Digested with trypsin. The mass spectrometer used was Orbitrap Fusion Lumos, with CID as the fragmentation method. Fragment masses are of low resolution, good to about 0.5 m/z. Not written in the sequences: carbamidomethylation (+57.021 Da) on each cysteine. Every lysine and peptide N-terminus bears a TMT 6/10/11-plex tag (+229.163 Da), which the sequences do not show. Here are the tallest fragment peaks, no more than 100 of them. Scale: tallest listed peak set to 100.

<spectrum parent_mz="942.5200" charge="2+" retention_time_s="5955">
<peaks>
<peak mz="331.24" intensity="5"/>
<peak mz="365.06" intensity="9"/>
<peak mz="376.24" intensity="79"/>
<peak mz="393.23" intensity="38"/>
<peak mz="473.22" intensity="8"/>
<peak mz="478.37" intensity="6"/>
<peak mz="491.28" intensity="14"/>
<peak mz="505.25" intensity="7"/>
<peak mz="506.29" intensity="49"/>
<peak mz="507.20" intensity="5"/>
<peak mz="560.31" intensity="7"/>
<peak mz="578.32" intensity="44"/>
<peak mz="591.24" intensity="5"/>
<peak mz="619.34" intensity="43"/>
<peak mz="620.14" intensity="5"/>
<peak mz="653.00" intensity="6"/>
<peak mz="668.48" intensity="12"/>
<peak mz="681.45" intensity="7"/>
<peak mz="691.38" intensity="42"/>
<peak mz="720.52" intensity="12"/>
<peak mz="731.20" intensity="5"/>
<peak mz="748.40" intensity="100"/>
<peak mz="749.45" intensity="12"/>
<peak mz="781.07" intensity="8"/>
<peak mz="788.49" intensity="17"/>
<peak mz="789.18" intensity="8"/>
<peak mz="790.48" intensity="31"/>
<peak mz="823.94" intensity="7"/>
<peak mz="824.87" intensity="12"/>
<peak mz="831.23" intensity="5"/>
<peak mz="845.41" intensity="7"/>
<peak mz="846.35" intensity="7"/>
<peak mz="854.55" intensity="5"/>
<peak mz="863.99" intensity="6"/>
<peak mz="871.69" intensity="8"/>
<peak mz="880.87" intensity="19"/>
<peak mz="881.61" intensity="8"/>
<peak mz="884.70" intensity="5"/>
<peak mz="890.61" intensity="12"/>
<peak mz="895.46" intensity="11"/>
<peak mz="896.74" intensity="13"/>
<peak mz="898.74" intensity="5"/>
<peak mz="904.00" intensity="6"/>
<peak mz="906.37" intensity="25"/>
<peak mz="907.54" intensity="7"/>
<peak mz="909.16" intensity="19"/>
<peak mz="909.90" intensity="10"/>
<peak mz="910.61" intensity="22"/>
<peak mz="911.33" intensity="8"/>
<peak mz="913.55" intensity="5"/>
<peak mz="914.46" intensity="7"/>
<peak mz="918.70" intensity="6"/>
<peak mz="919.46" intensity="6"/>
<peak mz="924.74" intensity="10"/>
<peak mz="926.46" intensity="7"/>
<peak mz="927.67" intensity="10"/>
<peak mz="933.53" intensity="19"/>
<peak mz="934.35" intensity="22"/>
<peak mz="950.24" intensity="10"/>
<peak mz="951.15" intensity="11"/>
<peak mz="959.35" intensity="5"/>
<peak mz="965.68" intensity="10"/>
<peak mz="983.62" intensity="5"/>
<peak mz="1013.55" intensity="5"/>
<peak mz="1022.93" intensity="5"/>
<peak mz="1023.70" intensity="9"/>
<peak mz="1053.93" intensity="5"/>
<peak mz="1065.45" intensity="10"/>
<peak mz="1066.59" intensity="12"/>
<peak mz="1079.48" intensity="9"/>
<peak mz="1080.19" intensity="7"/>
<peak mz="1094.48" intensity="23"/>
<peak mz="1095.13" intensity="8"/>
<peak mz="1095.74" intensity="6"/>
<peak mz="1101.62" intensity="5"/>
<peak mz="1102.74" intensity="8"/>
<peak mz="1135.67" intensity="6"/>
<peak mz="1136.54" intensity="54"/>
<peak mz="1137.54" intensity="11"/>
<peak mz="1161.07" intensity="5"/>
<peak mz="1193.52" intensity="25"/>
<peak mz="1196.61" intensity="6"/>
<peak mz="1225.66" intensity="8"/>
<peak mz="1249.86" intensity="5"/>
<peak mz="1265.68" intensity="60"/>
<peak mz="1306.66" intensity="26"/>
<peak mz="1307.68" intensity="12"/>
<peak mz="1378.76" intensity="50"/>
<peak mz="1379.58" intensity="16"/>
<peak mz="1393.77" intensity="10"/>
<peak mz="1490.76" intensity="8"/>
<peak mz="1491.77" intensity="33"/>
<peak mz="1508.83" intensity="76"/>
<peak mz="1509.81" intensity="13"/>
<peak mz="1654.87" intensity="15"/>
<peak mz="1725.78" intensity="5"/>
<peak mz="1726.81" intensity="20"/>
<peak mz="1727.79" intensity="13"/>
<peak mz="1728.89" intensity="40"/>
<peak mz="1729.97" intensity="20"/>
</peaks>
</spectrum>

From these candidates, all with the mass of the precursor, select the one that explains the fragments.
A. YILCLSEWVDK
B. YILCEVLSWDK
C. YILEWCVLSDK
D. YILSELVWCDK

C, i.e. YILEWCVLSDK.

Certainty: confident, 99%
Fragment assignments: 376.24: y(1); 491.28: y(2); 578.32: y(3); 691.38: y(4); 790.48: y(5); 1136.54: y(7); 1265.68: y(8); 1378.76: y(9); 1491.77: y(10); 393.23: b(1); 506.29: b(2); 619.34: b(3); 748.40: b(4); 1094.48: b(6); 1193.52: b(7); 1306.66: b(8); 1393.77: b(9); 1508.83: b(10); 473.22: y(2)-H2O; 560.31: y(3)-H2O; 1490.76: b(10)-H2O; 365.06: a(1); 478.37: a(2); 933.53: precursor-H2O++; 507.20: b(2) isotope; 749.45: b(4) isotope; 1137.54: y(7) isotope; 1307.68: b(8) isotope; 1379.58: y(9) isotope; 1509.81: b(10) isotope